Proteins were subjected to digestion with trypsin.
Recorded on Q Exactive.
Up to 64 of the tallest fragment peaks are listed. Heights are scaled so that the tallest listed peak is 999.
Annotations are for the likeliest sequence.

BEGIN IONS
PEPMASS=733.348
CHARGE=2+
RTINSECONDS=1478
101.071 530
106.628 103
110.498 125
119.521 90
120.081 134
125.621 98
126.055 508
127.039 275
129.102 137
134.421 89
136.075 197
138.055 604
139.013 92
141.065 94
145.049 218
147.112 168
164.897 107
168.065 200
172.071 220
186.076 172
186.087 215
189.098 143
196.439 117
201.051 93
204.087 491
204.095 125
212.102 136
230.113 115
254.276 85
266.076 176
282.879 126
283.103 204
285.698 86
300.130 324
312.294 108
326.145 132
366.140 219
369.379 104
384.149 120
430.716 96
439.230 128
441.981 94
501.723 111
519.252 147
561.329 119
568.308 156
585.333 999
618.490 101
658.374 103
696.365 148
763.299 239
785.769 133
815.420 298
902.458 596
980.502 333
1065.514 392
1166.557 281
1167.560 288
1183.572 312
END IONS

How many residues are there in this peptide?
13 residues.

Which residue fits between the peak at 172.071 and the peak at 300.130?
Spacing 128.059 -> glutamine (Q), residue mass 128.059.

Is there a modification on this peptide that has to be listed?
No modification to report.

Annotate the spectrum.
Imm-Q	101.071
y1-H2O	129.102
Imm-Y	136.075
y1	147.112
b2	172.071
b3-NH3	283.103
b3	300.130
internal PNN	326.145
b4-NH3	384.149
internal PNNL	439.230
y5-NH3	568.308
y5	585.333
y6-H2O	696.365
y7	815.420
y8	902.458
y9	1065.514
y10	1166.557
y10 isotope	1167.560

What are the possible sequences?
NGQTYSTEPNNLK
Confidence in the match: 99%

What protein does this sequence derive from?
Large ribosomal subunit protein eL28 (RPL28, A0A671XNM6), residues 21 to 33.